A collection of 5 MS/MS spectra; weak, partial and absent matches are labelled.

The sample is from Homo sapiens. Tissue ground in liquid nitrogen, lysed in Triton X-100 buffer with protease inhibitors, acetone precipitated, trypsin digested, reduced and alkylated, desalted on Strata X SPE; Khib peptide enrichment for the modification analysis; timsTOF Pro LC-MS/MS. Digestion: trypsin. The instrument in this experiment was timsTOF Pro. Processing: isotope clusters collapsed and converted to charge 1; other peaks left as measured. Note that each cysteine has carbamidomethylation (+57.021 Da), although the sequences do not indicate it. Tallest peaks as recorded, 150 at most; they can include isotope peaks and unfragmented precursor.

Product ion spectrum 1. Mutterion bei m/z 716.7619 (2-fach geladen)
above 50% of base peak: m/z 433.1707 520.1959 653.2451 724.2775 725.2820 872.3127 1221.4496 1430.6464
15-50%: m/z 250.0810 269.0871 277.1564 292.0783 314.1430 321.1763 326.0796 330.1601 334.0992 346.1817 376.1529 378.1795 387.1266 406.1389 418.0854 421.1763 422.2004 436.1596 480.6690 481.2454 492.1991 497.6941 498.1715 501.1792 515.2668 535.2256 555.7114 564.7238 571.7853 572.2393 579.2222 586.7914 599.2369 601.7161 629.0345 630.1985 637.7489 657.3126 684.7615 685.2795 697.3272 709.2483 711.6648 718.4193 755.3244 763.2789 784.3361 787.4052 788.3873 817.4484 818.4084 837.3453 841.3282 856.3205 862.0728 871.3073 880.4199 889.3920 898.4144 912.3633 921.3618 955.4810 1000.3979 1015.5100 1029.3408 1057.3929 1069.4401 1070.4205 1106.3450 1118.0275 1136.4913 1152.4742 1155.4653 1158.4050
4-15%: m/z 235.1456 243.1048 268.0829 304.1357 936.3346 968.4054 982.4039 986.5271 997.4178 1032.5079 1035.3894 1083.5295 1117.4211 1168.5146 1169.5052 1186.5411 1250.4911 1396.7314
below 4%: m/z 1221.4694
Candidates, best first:
- [Glu->pyro-Glu]-ETYGEM[Oxidation]ADCCAK (confidence 0.35)
Fragment annotation:
b3: 376.1529
y3: 378.1795
b4: 433.1707
y7^2: 436.1596
y9-18^2: 520.1959
y10-18^2: 601.7161
y5: 653.2451
prec-64^2: 684.7615
b6: 709.2483
y6: 724.2775
y7: 871.3073
y9: 1057.3929

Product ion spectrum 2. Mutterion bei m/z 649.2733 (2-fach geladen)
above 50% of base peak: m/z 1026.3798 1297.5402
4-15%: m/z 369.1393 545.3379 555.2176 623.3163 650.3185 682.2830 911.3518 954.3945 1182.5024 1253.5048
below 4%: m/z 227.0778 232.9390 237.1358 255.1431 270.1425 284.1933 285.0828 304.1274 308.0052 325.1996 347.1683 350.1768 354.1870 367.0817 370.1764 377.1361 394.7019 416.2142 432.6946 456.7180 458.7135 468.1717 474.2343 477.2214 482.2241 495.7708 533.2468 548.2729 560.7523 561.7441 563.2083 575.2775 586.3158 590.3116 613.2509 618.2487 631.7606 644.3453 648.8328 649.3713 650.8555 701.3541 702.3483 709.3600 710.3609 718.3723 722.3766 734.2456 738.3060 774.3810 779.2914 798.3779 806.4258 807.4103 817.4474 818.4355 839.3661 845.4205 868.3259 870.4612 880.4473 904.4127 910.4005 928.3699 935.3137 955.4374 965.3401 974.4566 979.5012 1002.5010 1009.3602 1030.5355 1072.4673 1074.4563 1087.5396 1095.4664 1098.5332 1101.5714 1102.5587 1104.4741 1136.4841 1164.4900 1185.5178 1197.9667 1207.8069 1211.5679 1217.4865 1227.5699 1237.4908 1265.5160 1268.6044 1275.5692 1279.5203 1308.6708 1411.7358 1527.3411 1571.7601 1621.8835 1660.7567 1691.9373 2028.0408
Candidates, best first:
- DNDGWLTSDPR with a sodium ion in place of a proton (+21.982 Da); the site is not settled (confidence 0.80)
Fragment annotation:
y2-17: 255.1431
b3: 367.0817
y3-17: 370.1764
y4: 474.2343
y5: 575.2775
b8: 911.3518
b9-17: 1009.3602
b9: 1026.3798
y10-18: 1164.4900
y10: 1182.5024
prec: 1297.5402

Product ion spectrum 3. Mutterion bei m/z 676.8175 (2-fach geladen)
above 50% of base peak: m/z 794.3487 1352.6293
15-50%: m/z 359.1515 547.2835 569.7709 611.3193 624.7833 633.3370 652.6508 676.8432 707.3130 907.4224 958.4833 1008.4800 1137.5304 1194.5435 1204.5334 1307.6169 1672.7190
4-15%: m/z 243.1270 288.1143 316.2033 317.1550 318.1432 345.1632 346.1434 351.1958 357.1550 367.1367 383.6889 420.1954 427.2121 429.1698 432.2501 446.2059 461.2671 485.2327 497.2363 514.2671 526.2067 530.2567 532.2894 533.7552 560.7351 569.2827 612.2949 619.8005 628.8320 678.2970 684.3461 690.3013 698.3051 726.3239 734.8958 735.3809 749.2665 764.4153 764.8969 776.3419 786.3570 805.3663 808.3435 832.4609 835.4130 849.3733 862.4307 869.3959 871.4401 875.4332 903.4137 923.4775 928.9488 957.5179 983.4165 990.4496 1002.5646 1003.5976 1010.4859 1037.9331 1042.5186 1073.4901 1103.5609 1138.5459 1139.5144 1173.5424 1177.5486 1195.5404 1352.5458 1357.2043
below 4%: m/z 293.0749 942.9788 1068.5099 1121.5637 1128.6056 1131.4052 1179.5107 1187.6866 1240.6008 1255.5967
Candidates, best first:
- NT[Dehydrated]FTLSCDGSLR (confidence 0.60)
- NTFT[Dehydrated]LSCDGSLR (confidence 0.15)
Positional isomers that this scan does not fully resolve.
Fragment annotation for the leading candidate:
a3: 317.1550
b4-17: 429.1698
y4: 432.2501
b4: 446.2059
y5-17: 530.2567
y5: 547.2835
y10-18^2: 569.2827
y10-17^2: 569.7709
y11^2: 619.8005
y6-17: 690.3013
y6: 707.3130
y7-18: 776.3419
y7: 794.3487
y8: 907.4224
y9-18: 990.4496
y9: 1008.4800
y10-18: 1137.5304
prec: 1352.6293

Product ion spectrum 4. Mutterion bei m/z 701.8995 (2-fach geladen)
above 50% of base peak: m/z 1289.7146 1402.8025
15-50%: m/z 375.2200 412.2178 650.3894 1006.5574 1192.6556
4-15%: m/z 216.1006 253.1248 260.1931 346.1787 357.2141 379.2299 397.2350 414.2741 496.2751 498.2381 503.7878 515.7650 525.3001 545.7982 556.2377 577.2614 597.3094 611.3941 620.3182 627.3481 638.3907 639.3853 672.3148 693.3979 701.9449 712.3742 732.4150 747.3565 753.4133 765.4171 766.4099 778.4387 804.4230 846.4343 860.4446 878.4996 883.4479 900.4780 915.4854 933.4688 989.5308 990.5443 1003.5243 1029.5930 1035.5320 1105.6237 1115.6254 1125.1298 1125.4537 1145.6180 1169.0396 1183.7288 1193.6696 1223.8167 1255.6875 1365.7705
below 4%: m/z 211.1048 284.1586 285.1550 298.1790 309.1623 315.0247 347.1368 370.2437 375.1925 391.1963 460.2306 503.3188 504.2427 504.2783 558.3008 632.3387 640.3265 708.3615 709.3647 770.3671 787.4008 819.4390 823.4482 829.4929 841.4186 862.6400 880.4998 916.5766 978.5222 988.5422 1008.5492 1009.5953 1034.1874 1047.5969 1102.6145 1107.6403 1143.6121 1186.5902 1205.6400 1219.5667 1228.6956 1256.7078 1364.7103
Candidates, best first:
- IPSVQIN[Deamidated]FKDLK (confidence 0.99)
Order not fixed by the main ion series: none
Fragment annotation:
y2: 260.1931
internal PSV: 284.1586
b3: 298.1790
y3-18: 357.2141
y3: 375.2200
b4-18: 379.2299
internal N[Deamidated]FK: 391.1963
internal PSVQ: 412.2178
y4: 503.3188
y8^2: 503.7878
internal QIN[Deamidated]F: 504.2427
internal IN[Deamidated]FK: 504.2783
b5: 525.3001
b6: 638.3907
internal PSVQIN[Deamidated]: 640.3265
y5: 650.3894
prec-17^2: 693.3979
b7: 753.4133
y6: 765.4171
y7: 878.4996
b8-17: 883.4479
b8: 900.4780
y8-18: 988.5422
y8-17: 989.5308
y8: 1006.5574
y9: 1105.6237
b10: 1143.6121
y10: 1192.6556
a11: 1228.6956
b11: 1256.7078
y11: 1289.7146
prec: 1402.8025

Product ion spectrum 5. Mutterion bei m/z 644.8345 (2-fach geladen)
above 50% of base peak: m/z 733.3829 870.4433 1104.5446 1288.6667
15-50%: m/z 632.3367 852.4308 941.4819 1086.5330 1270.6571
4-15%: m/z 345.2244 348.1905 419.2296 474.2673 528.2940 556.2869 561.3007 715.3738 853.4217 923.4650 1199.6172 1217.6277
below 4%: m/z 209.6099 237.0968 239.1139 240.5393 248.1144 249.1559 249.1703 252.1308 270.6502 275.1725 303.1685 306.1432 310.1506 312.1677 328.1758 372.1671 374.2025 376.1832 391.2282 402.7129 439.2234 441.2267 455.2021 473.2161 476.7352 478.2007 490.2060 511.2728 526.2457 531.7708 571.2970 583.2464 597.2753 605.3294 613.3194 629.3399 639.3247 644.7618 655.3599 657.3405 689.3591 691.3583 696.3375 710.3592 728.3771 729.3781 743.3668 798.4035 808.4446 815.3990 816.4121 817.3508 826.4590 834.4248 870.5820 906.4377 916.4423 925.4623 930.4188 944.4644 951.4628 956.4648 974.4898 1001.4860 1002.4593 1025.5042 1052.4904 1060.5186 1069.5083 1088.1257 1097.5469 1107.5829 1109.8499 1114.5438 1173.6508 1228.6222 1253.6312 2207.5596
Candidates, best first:
- AIYAHTASEGLR (confidence 0.99)
Specificity: one end was not made by the enzyme
Order not fixed by the main ion series: G10-L11
Fragment annotation:
internal HT: 239.1139
internal AHT: 310.1506
y3: 345.2244
b3: 348.1905
internal YAH: 372.1671
b4: 419.2296
internal YAHT: 473.2161
y4: 474.2673
a5: 528.2940
b5: 556.2869
y5: 561.3007
a6: 629.3399
y6: 632.3367
b6-18: 639.3247
b6: 657.3405
b7-18: 710.3592
y7-18: 715.3738
b7: 728.3771
y7: 733.3829
b8: 815.3990
y8-18: 852.4308
y8-17: 853.4217
y8: 870.4433
y9-18: 923.4650
y9: 941.4819
y10-18: 1086.5330
y10: 1104.5446
b11: 1114.5438
y11-18: 1199.6172
y11: 1217.6277
prec: 1288.6667